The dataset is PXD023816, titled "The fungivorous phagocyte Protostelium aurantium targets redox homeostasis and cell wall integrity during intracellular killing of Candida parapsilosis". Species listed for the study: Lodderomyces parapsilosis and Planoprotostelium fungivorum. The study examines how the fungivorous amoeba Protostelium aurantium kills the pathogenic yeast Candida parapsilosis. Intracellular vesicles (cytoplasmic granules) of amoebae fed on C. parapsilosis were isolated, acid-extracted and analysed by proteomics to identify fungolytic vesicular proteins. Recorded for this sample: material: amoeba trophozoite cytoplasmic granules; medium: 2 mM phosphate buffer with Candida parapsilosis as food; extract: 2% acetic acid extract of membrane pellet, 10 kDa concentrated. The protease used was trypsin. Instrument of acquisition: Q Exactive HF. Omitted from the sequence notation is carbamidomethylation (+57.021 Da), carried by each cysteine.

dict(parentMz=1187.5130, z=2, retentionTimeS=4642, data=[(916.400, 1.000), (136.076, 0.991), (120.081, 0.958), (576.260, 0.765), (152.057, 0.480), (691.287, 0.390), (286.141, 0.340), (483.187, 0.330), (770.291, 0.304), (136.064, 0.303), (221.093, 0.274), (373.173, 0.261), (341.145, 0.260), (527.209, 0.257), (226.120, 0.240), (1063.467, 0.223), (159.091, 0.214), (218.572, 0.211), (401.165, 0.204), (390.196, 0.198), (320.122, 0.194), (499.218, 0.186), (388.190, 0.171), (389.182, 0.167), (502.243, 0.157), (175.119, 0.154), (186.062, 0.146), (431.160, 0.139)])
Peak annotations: 916.40 is y8, 136.08 is imm(Y), 120.08 is imm(F), 576.26 is y5, 691.29 is y6, 286.14 is DGL internal, 483.19 is b4, 221.09 is b2, 373.17 is y3-NH3, 341.15 is PQD internal, 527.21 is PQDGE internal, 1063.47 is y9, 159.09 is imm(W), 401.17 is DGLD internal, 390.20 is y3, 320.12 is GFD internal
Possible identities: {"YGFDGLDIDWEFPQDGEQDK": "90%"}
Modifications: none | Precursor mass error: +1.7 ppm | Explained intensity: 72% | Bonds covered: 7 of 19 | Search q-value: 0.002 | Source protein: Putative brain chitinase and chia (PROFUN_04385, A0A2P6NHU6) | Organism: Planoprotostelium fungivorum | Measured neutral mass: 2373.011 Da | Order not shown by the fragments: Y1-G2, F3-D4, G5-E11, P13-Q14, G16-E17, Q18-K20